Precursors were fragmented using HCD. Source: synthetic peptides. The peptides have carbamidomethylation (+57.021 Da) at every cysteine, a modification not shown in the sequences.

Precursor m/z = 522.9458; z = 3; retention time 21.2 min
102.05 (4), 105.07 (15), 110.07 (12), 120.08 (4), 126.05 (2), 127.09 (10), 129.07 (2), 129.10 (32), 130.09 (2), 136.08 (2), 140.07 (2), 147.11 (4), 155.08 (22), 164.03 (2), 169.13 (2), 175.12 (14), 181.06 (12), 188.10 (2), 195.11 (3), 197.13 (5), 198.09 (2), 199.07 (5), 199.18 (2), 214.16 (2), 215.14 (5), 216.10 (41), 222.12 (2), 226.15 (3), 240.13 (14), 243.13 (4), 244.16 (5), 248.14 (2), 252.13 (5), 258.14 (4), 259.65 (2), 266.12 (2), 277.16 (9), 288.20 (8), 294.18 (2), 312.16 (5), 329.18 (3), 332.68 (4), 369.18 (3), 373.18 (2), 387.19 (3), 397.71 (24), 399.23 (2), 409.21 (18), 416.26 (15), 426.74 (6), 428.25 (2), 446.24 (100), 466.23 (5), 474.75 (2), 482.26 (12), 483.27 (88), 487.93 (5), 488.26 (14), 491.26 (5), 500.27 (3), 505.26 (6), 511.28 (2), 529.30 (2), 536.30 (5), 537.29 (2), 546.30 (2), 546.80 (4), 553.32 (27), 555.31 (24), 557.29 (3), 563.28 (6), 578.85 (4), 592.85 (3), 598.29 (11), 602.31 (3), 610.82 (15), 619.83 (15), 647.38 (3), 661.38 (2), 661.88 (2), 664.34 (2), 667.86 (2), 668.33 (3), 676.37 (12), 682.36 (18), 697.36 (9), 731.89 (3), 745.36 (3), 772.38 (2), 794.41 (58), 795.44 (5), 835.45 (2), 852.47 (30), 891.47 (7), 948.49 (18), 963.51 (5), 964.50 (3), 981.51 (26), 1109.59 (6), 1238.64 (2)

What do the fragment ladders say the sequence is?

A precursor at m/z 522.9458 with charge 3+ means a neutral mass of 1565.816 Da.

y ladder from the C-terminus, baseline water + proton = 19.018:
y1 175.12: +156.10 = R
y2 288.20: +113.08 = L/I
y3 416.26: +128.06 = Q
y4 553.32: +137.06 = H
y5 682.36: +129.04 = E
y6 795.44: +113.08 = L/I
y7 852.47: +57.03 = G
y8 981.51: +129.04 = E
y9 1109.59: +128.08 = K
y10 1238.64: +129.05 = E
Difference between MH+ and the last y ion: 328.18 = a gap that this step does not resolve

Reading from the N-terminal end, the b series starts at a proton (1.007):
b2 216.10: +215.09 = perhaps N + T, or Q + S (order unknown)
b3 329.18: +113.08 = L/I
b? 772.38: +443.20 = a gap that this step does not resolve

From these steps alone: (215.09 Da)LEKEGLEHQLR. I and L are not distinguished.

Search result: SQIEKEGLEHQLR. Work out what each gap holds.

SQ accounts for the 215.09 gap (calc. 215.091).
Its calculated mass is 1565.816 Da, and the precursor gives 1565.816.

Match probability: 99%
Peak assignments: 102.05 [Imm-E]; 110.07 [Imm-H]; 175.12 [y1]; 188.10 [a2]; 198.09 [b2-H2O]; 199.07 [b2-NH3]; 216.10 [b2]; 277.16 [y4(2+)]; 288.20 [y2]; 312.16 [b3-NH3]; 329.18 [b3]; 332.68 [y5-H2O(2+)]; 369.18 [int(EKE-H2O)]; 387.19 [int(EKE)]; 399.23 [y3-NH3]; 416.26 [y3]; 426.74 [y7(2+)]; 428.25 [int(KEGL)]; 482.26 [y8-H2O(2+)]; 491.26 [y8(2+)]; 500.27 [int(IEKE)]; 546.30 [y9-H2O(2+)]; 546.80 [y9-NH3(2+)]; 553.32 [y4]; 555.31 [y9(2+)]; 610.82 [y10-H2O(2+)]; 619.83 [y10(2+)]; 664.34 [y5-H2O]; 667.86 [y11-NH3(2+)]; 676.37 [y11(2+)]; 682.36 [y5]; 731.89 [y12-NH3(2+)]; 772.38 [b7]; 795.44 [y6]; 835.45 [y7-NH3]; 852.47 [y7]; 963.51 [y8-H2O]; 981.51 [y8]; 1109.59 [y9]; 1238.64 [y10]